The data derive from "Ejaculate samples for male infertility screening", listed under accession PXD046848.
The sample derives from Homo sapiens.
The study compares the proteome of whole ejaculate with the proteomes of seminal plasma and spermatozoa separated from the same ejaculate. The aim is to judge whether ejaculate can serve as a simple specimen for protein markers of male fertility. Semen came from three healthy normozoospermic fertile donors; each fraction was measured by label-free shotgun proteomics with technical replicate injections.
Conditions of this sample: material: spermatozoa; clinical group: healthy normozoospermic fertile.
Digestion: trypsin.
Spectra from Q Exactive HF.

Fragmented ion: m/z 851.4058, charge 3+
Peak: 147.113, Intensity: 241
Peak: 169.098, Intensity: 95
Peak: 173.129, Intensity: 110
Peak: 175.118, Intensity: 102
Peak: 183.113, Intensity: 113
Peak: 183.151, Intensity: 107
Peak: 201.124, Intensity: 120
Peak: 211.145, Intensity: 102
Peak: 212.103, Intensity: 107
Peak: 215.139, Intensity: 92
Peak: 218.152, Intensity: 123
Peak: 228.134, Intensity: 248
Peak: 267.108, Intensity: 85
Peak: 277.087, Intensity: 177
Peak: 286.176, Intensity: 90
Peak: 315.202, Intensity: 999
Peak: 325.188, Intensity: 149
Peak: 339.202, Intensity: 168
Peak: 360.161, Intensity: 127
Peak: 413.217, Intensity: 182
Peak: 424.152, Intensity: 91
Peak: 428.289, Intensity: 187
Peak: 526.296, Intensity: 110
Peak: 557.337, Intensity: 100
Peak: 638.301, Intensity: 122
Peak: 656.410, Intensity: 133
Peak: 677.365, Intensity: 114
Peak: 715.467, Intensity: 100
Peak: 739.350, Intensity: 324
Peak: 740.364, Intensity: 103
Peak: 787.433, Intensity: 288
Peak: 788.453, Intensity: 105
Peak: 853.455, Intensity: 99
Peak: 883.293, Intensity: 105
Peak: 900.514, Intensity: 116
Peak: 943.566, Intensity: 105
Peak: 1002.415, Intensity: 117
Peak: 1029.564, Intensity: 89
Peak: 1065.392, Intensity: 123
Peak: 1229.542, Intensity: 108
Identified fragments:
y1 +K 147.11
y2 +A 218.15
y3 +P 315.20
y4 +I 428.29
y5 +E 557.34
y6 +V 656.41
y7 +M 787.43
y8 +I 900.51
y9 +E 1029.56
b2 +IN 228.13
b3 +P 325.19
b10 1229.54
y2-17 201.12
int. PA 169.10
int. PL-28 183.15
int. PL 211.15
int. NP 212.10
int. M[Oxidation]E 277.09
int. PLQ 339.20
int. MVE 360.16
int. EFM[Oxidation] 424.15
Candidates:
- INPLQM[Oxidation]EEEEFM[Oxidation]EIMVEIPAK 0.99
Modifications: oxidation on M6 and oxidation on M12 | Elemental formula: C111H178N24O38S3 | Calculated mass: 2551.1896 Da | Intensity explained: 63% | Bonds covered: 12 of 20 | Observed mass: 2551.196 Da